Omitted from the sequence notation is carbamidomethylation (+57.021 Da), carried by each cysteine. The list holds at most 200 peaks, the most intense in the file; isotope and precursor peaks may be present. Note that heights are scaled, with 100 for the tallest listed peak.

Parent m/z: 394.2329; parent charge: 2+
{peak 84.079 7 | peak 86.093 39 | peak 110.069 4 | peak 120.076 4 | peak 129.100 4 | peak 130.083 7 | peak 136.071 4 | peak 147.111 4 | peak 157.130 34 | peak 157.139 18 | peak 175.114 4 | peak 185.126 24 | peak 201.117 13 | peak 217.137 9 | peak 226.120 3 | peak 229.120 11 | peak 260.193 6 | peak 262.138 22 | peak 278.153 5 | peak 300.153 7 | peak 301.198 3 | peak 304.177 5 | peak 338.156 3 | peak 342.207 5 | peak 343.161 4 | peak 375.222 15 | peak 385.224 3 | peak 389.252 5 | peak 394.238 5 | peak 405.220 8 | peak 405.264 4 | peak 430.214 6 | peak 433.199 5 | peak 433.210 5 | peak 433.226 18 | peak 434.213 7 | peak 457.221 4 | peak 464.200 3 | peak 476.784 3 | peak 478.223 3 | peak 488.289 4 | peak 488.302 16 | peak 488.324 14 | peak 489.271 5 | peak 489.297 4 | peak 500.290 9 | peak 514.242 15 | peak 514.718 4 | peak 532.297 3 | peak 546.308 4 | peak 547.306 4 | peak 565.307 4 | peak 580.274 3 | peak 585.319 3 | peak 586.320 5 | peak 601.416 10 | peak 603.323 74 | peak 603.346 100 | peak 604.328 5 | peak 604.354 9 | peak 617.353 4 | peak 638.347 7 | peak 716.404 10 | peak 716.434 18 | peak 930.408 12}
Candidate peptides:
#1 ALDLLDK - 0.60
#2 ALDLIDK - 0.35
The sequence fits with Ile and with Leu.
Observed mass: 786.451 Da
Ions assigned, assuming the first:
84.079,K-NH3 immonium
86.093,L/I immonium
129.100,y1-H2O
147.111,y1
157.130,a2
185.126,b2
262.138,y2
300.153,b3
375.222,y3
385.224,precursor-H2O++
488.302,y4
585.319,y5-H2O
603.346,y5
604.354,y5 13C
716.404,y6

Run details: Species sampled: Homo sapiens. The sample: strain: 414C2 induced pluripotent stem cell line; material: cells. Enzyme used for proteolysis: trypsin. The instrument in this experiment was TripleTOF 5600.